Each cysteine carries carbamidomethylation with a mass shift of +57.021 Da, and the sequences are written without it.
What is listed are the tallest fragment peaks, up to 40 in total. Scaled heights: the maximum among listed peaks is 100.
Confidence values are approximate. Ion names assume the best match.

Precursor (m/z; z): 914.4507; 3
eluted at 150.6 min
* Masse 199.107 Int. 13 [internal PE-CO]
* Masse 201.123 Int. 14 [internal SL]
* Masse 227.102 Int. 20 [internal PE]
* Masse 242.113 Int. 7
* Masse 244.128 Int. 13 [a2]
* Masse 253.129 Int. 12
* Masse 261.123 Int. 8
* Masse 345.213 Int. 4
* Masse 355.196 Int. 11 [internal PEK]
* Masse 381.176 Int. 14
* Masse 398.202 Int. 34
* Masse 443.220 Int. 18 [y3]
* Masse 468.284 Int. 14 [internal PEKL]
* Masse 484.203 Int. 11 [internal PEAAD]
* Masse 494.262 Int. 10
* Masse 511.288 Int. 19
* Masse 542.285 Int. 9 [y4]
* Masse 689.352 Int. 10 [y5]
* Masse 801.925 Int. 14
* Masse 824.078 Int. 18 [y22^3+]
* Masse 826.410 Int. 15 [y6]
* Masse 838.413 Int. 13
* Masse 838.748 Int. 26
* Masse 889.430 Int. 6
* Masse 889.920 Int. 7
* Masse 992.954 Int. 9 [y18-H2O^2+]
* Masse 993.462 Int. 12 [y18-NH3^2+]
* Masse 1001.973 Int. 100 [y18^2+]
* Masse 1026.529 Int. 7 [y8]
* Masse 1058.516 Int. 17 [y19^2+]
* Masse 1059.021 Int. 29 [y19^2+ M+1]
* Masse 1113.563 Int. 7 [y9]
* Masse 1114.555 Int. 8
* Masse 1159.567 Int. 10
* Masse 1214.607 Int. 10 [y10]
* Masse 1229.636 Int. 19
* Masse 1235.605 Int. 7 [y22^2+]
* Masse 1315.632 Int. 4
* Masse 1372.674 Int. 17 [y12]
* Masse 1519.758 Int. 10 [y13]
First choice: (carb)-EVPEKLPEAADFGTTSSLHFVHMR (99%)
Molecular formula: C121H185N33O38S; Calculated mass: 2740.3279 Da; Mass error: +0.9 ppm; Species: Homo sapiens; Observed mass: 2740.330 Da; Stretches of unproven order: E1-V2, P3-K5, P7-D11, G13-T14, S17-L18, H22-R24

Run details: Sample origin: Homo sapiens. Allele-specific transcription factor binding at colorectal cancer risk SNPs was mapped by DNA pulldown of nuclear extracts from colorectal cancer cell lines with reference or alternate allele oligonucleotides, followed by quantitative proteomics. The design compares the two alleles of each SNP, with rs1800734 studied in most depth across three cell lines. Conditions of this sample: strain: LoVo. Protease for the digest: trypsin. Fragmented by HCD.